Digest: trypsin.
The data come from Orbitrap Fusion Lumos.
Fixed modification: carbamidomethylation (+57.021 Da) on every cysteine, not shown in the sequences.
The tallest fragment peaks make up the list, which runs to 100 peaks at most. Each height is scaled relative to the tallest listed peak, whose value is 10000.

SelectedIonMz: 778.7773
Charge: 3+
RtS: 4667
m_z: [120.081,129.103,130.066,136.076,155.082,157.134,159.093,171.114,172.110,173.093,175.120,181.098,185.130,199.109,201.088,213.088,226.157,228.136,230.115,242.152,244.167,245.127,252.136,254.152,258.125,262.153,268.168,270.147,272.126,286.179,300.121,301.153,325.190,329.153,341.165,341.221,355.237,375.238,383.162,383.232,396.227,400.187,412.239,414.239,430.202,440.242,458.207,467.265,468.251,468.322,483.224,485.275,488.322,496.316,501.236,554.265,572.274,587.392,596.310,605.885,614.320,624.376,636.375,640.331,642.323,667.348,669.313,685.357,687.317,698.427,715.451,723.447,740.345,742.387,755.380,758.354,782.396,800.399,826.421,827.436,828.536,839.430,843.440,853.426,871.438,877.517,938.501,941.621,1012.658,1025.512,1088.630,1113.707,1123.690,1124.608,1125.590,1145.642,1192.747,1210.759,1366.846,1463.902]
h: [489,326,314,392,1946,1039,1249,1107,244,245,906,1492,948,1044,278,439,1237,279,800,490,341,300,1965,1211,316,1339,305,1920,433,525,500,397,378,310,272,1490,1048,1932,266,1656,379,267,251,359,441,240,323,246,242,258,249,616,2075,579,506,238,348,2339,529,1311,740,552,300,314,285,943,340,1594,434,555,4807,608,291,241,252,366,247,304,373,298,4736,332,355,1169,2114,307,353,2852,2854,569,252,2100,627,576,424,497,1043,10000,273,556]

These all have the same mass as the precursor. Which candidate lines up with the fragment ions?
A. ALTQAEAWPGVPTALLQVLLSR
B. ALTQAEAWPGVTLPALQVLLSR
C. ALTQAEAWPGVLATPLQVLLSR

A fits best.

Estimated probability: 0.99
Peaks accounted for: 1210.759: y11, 715.451: y6, 828.536: y7, 1012.658: y9, 941.621: y8, 587.392: y5, 871.438: b8, 1113.707: y10, 488.322: y4, 252.136: PTA-H2O internal, 155.082: PG internal, 375.238: y3, 270.147: PTA internal, 383.232: PTAL internal, 685.357: b7, 181.098: PT-H2O internal, 341.221: LQV internal, 262.153: y2, 605.885: y11^2, 159.093: immonium W, 254.152: PGV internal, 853.426: b8-H2O, 171.114: PT-CO internal, 355.237: LLQ internal, 199.109: PT internal, 1192.747: y11-H2O, 157.134: a2, 185.130: b2, 667.348: b7-H2O, 175.120: y1, 230.115: TQ internal, 614.320: b6, 485.275: b5, 723.447: y14-H2O^2, 496.316: PTALL internal, 1025.512: b10, 1463.902: y14, 698.427: y6-NH3, 624.376: PTALLQ internal, 596.310: b6-H2O, 286.179: b3, 242.152: LQ internal, 272.126: AEA internal, 301.153: TQA internal, 396.227: b4-H2O, 414.239: b4, 843.440: a8, 458.207: AEAW internal, 258.125: AW internal, 268.168: b3-H2O, 245.127: y2-NH3, 228.136: QV internal, 201.088: AE internal, 1366.846: y13, 341.165: WPG internal, 400.187: QAEA internal, 467.265: b5-H2O, 173.093: TA internal, 468.251: b5-NH3